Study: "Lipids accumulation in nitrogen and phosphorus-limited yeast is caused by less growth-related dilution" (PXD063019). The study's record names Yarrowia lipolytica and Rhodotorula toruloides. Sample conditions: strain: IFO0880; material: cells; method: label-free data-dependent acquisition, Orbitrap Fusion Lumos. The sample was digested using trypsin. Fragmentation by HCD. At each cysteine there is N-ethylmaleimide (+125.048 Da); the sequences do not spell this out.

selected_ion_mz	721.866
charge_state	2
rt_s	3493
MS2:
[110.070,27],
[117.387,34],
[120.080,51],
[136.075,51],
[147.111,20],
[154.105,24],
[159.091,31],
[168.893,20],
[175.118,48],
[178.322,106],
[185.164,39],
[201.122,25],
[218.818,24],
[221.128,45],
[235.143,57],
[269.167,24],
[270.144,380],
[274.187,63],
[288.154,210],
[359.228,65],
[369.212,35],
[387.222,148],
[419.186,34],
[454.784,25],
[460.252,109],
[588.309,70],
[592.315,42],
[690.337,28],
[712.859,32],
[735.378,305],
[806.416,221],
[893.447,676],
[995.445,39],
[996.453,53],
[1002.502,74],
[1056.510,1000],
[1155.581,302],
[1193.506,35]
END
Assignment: SSIVYSAFQGEVR
Estimated confidence: confident
Modified residues: none
Chemical formula: C64H99N17O21
Calculated monoisotopic mass: 1441.7201 Da
Intensity explained: 84%
Backbone bonds with an ion: 9 of 12
Measured neutral mass: 1441.717 Da
Annotation: 1056.51 y9 | 893.45 y8 | 270.14 b3-H2O | 735.38 y6 | 1155.58 y10 | 806.42 y7 | 288.15 b3 | 387.22 b4 | 460.25 y4 | 588.31 y5 | 359.23 a4 | 274.19 y2 | 136.08 Imm-Y | 120.08 Imm-F | 175.12 y1 | 369.21 b4-H2O | 712.86 parent-H2O(2+) | 690.34 b7-H2O | 201.12 int(SI)